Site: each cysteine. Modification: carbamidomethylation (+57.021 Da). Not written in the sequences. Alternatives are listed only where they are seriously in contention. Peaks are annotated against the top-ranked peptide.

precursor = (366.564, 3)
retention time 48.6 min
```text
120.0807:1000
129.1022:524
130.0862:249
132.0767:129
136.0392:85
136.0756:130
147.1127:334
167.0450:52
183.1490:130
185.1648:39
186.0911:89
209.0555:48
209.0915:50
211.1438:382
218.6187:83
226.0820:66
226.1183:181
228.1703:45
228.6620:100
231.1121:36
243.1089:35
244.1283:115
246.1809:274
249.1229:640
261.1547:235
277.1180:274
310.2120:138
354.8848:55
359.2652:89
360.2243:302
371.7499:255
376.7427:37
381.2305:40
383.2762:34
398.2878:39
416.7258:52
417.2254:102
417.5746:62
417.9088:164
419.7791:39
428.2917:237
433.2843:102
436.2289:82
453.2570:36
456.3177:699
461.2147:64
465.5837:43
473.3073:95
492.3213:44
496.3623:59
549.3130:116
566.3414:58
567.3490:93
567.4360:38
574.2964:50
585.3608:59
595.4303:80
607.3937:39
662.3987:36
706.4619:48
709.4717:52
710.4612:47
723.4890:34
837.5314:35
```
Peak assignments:
147.1127  y1
261.1547  y2
360.2243  y3
473.3073  y4
371.7499  y6^2+
428.2917  y7^2+
492.3213  y8^2+
243.1089  b2
837.5314  b7
129.1022  y1-H2O
130.0862  y1-NH3
244.1283  y2-NH3
419.7791  y7-NH3^2+
226.0820  b2-NH3
383.2762  int(IRL)
496.3623  int(IRLL)
Possible identities:
1. NQIRLLVNK 0.99
PTMs: none | Share of listed intensity explained: 30% | Bonds covered: 7 of 8 | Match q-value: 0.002 | Taxon: Trichoplusia ni | Order not shown by the fragments: R4-L5

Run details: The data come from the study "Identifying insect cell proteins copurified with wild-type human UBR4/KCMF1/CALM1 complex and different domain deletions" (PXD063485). Species: Trichoplusia ni. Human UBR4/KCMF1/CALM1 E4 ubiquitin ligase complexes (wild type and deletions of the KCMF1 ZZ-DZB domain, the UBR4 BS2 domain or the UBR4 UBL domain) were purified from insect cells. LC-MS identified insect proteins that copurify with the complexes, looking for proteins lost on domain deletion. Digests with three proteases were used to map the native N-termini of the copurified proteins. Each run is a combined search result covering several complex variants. Recorded for this sample: strain: High Five cells; material: purified recombinant human UBR4/KCMF1/CALM1 complex with copurified insect proteins; extract: HisTrap affinity and size-exclusion purification. Digestion: trypsin. Peptides were fragmented with HCD and the spectra were recorded on Orbitrap Exploris 480.